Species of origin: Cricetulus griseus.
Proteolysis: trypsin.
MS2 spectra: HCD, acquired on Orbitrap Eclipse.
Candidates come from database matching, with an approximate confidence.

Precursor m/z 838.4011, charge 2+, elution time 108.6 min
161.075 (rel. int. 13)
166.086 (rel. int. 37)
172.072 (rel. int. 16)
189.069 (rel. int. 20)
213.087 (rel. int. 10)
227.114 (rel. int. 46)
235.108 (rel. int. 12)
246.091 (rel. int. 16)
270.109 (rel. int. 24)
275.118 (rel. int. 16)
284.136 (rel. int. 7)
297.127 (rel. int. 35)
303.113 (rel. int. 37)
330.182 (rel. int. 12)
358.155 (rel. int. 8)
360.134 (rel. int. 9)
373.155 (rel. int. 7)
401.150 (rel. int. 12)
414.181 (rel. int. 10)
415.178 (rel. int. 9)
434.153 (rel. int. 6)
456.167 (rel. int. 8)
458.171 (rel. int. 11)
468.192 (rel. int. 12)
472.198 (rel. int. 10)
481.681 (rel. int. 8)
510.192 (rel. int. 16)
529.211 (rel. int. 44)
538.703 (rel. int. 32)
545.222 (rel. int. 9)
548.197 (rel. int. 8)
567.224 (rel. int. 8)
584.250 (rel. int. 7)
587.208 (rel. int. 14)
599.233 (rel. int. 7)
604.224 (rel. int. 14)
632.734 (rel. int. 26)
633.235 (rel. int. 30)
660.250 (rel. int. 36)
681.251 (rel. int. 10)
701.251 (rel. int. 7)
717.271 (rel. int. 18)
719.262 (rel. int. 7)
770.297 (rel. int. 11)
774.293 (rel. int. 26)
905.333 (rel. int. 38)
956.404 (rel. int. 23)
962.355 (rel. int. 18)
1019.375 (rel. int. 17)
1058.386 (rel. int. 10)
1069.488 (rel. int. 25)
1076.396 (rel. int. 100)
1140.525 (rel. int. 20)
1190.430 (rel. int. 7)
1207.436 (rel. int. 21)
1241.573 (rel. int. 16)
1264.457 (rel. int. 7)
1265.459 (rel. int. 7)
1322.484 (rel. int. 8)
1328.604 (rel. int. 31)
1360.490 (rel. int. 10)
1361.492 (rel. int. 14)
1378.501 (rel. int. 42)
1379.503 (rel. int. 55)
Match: FSISTAIDDMEAFTK (fairly high)
Chemical formula: C74H114N16O26S
Calculated mass: 1674.7811 Da
Mass error: +3.9 ppm
Backbone bonds with an ion: 6 of 14
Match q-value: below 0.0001
Residues the ladder does not order: F1-S2, D8-K15
Fragment annotation:
y8+	956.404
y9+	1069.488
y10+	1140.525
y11+	1241.573
y12+	1328.604
b2+	235.108
b3-H2O+	330.182
Probable second peptide in the scan: DPGMGAMGGMGGGMGGGMF [z=2] - y1+ 166.086, b2+ 213.087, b3+ 270.109, y2+ 297.127, b4+ 401.150, b5+ 458.171, y5+ 468.192, b6+ 529.211, y6+ 599.233, b7+ 660.250, b8+ 717.271, y9+ 770.297, b9+ 774.293, b10+ 905.333, b11+ 962.355, b12+ 1019.375, b13+ 1076.396, b14+ 1207.436, b15+ 1264.457, b17+ 1378.501